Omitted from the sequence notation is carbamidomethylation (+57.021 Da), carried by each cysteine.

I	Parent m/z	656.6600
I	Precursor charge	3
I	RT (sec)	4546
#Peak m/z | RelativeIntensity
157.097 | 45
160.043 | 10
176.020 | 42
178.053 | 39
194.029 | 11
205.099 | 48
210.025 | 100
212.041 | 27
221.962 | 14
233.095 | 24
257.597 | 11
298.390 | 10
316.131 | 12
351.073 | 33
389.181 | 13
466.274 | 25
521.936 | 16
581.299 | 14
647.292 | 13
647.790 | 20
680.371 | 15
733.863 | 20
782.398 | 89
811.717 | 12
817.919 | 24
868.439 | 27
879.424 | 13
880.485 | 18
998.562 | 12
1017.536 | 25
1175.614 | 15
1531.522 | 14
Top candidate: TMTAPYQSAHSLVN[Deamidated]KYR, probability 99%
PTMs: deamidation on N14
Molecular formula: C86H134N24O27S
Calculated monoisotopic mass: 1966.9571 Da
Mass error: +0.5 ppm
Intensity explained: 46%
Backbone bonds with an ion: 10 of 16
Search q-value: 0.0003
Observed mass: 1966.958 Da
Peak labels: y3 at 466.274, y4 at 581.299, y5 at 680.371, y7 at 880.485, y8 at 1017.536, y10 at 1175.614, y12(2+) at 733.863, y13(2+) at 782.398, y14(2+) at 817.919, y15(2+) at 868.439, b2 at 233.095, b3-H2O at 316.131, a2 at 205.099, int. PYQ at 389.181

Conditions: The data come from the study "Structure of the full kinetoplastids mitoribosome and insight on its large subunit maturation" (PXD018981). Species in the dataset: Leishmania tarentolae and Trypanosoma cruzi cruzi. Proteolysis was carried out with trypsin. What were the spectra measured on? Q Exactive.